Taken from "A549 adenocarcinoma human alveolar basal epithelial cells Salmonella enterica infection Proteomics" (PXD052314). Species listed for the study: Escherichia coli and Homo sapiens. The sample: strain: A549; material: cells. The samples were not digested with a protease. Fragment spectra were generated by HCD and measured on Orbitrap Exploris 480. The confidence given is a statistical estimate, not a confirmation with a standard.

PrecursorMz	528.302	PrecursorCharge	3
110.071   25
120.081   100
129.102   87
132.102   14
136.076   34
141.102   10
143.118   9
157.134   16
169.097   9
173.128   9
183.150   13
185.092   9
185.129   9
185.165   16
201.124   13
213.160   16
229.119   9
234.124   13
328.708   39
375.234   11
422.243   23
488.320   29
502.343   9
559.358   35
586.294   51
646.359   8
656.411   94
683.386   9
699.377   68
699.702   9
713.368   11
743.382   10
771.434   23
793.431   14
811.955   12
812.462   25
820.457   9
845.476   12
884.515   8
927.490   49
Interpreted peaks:
141.102,int PA-CO
157.134,int AL-CO
169.097,int PA
185.129,int AL
201.124,int DI-CO
229.119,int DI
328.708,y6++
375.234,y3
488.320,y4
559.358,y5
586.294,b5
656.411,y6
699.377,b6
771.434,y7
812.462,b7
884.515,y8
927.490,b8
Candidates:
1) TNRVDILDPALLRS (near certain, 99%)
Chemical formula: C68H119N21O22; Calculated monoisotopic mass: 1581.8839 Da; Backbone bonds with an ion: 7 of 13; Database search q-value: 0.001; Protein: 26S proteasome regulatory subunit 6A (PSMC3, P17980); Location: 332-345; Organism: Homo sapiens; Measured neutral mass: 1581.884 Da